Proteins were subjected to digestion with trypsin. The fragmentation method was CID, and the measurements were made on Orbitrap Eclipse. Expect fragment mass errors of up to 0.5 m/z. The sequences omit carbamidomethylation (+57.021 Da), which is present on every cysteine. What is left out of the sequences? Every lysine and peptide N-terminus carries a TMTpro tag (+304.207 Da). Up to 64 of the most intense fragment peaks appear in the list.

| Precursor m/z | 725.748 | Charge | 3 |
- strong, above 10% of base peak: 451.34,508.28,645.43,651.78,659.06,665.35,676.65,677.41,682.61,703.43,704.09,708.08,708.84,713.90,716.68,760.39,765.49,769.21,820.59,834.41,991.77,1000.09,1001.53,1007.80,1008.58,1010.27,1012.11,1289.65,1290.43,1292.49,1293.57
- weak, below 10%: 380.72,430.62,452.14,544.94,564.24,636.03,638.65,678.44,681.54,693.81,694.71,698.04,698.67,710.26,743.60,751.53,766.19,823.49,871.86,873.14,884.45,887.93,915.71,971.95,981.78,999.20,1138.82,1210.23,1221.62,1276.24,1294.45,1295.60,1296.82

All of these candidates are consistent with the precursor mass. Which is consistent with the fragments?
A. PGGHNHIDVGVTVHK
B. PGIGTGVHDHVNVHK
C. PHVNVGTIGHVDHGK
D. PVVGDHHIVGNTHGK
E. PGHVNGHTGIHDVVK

(C)
Looking at matched b and y ions, we get 4 for A, 7 for B, 13 for C, 8 for D and 3 for E.

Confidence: 99%
What each peak is:
- 451.34: y1
- 508.28: y2
- 645.43: y3
- 760.39: y4
- 380.72: y4^2
- 887.93: y14^2
- 659.06: b10^2
- 766.19: b12^2
- 703.43: y11-18^2
- 823.49: a5
- 834.41: b13^2 or b5-17
- 452.14: y1 iso1